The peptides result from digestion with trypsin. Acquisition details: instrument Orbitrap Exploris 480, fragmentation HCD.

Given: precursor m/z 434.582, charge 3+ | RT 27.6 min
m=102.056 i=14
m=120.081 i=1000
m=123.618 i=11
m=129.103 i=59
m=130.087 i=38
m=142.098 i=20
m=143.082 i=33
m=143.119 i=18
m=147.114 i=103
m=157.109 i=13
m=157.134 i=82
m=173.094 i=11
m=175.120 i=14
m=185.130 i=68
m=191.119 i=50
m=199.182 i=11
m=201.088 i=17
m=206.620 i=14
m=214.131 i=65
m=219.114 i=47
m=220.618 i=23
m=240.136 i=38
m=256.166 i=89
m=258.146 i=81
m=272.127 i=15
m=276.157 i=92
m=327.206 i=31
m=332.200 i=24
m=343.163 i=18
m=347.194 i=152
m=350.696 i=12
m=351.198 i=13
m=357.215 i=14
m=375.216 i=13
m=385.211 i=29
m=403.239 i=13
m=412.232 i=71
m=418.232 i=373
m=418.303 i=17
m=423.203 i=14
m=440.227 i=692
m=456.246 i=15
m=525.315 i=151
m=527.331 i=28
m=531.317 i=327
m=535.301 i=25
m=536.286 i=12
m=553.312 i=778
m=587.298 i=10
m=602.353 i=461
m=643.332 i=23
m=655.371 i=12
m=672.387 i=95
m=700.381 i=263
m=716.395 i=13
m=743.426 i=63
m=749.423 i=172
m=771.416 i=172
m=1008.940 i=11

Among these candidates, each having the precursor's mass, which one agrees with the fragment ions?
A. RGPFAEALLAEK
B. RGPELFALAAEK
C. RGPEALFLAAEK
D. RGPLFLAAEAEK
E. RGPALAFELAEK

Pick B, RGPELFALAAEK. Matches among the b and y ions: 4 for A, 15 for B, 9 for C, 4 for D and 5 for E.

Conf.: 0.99
Ion assignments: y1 147.114; y2 276.157; y3 347.194; y4 418.232; y5 531.317; y6 602.353; y7 749.423; y7^2 375.216; b2 214.131; b4 440.227; b4^2 220.618; b5 553.312; b6 700.381; b6^2 350.696; b7 771.416; y1-H2O 129.103; y1-NH3 130.087; y2-H2O 258.146; b4-NH3 423.203; b5-H2O 535.301; b5-NH3 536.286; a4 412.232; a5 525.315; a6 672.387; a7 743.426; internal AA 143.082; internal AL-CO 157.134; internal AE-CO 173.094; internal AL 185.130; internal FA-CO 191.119; internal AE 201.088; internal FA 219.114; internal ALA 256.166; internal AAE 272.127; internal ALAA 327.206; internal LFA 332.200; internal LAAE 385.211; internal FALA 403.239; imm. E 102.056; imm. F 120.081